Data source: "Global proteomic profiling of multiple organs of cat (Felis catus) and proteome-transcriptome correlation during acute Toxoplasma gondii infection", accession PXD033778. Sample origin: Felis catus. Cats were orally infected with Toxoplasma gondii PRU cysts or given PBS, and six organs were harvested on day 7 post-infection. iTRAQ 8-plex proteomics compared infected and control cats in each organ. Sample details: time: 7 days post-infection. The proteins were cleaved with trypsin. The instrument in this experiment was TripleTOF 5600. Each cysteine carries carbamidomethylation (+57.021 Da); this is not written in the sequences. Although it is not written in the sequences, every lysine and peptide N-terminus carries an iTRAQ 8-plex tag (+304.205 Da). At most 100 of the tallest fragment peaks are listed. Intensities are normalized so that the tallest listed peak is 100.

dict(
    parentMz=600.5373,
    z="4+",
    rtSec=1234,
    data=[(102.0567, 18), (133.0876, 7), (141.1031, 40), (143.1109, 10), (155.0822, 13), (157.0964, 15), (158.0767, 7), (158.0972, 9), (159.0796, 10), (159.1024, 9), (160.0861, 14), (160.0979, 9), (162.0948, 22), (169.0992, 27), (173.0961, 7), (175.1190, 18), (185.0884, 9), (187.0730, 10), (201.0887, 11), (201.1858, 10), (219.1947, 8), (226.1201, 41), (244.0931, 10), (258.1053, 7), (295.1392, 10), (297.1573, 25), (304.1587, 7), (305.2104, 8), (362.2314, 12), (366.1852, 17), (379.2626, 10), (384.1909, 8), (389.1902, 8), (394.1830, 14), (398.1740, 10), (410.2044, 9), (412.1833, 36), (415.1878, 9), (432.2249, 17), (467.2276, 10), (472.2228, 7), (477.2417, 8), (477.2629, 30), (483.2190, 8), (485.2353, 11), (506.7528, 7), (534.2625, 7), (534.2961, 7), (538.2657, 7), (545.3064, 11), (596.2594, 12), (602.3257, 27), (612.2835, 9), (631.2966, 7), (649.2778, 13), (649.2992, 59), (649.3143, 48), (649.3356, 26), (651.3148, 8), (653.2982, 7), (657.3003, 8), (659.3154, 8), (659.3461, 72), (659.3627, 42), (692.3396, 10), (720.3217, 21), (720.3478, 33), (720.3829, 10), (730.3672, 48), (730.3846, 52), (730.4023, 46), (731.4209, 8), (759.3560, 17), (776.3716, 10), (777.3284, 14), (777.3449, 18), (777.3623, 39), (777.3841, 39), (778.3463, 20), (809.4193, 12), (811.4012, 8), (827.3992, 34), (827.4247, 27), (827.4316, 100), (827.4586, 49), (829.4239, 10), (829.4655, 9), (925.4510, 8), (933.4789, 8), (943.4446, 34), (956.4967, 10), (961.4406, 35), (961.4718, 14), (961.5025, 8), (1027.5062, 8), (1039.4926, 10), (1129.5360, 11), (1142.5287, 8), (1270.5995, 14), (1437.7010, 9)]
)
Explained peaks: 175.1190 (y1 +R); 304.1587 (y2 +E); 432.2249 (y3 +Q); 545.3064 (y4 +L); 602.3257 (y5 +G); 659.3461 (y6 +G); 730.3846 (y7 +A); 827.4316 (y8 +P); 956.4967 (y9 +E); 1027.5062 (y10 +A); 1142.5287 (y11 +D); 1270.5995 (y13 +GA); 362.2314 (b1 +G); 477.2629 (b2 +D); 649.3143 (b4 +GD); 720.3478 (b5 +A); 777.3623 (b6 +G); 961.4406 (b8 +PS); 1129.5360 (b10 +PA); 415.1878 (y3-NH3); 809.4193 (y8-H2O); 631.2966 (b4-H2O); 759.3560 (b6-H2O); 943.4446 (b8-H2O); 226.1201 (internal AGP); 244.0931 (internal GDA); 297.1573 (internal PAGA); 410.2044 (internal PSPAG); 412.1833 (internal PAGAD); 483.2190 (internal PAGADA); 305.2104 (cleaved tag)
Assignment: GDGDAGPSPAGADAEPAGGLQER
How sure: 99%
Other possibilities: none found
Calculated mass: 2398.1304 Da
Error: -4.3 ppm
Matched intensity: 42%
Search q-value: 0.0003
Organism: Felis catus
Observed mass: 2398.120 Da
Order taken from the database: G3-D4, P7-S8, P9-A10, G11-A12